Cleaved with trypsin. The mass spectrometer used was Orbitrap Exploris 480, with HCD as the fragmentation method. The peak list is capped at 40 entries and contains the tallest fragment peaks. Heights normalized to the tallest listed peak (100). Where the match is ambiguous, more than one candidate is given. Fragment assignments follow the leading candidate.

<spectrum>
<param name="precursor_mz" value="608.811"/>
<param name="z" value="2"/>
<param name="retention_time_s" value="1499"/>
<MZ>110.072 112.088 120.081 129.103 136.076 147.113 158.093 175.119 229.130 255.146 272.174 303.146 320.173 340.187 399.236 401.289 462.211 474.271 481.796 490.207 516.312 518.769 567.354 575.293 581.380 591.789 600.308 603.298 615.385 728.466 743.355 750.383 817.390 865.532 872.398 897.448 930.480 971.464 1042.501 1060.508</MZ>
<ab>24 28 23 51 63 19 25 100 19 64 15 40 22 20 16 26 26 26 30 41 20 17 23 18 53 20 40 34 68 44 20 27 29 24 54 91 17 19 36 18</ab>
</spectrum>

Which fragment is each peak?
175.119 y(1) +R; 474.271 y(4) +EVA; 750.383 y(6) +FE; 897.448 y(7) +F; 320.173 b(2) +YR; 743.355 b(5) +FFE; 872.398 b(6) +E; 971.464 b(7) +V; 1042.501 b(8) +A; 158.093 y(1)-NH3; 229.130 y(2)-NH3; 518.769 y(8)-NH3^2; 303.146 b(2)-NH3; 112.088 imm. R-NH3; 120.081 imm. F; 136.076 imm. Y

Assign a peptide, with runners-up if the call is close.
YRFFEEVAR
Certainty: 0.99

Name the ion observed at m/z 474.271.
Ion: y(4). m/z: 474.271. Corresponds to the last 4 residues (EVAR), charge 1+.

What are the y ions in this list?
y1, y4, y6 and y7.

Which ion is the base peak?
Assignment for m/z 175.119: y(1), i.e. the last residue (R), charge 1+.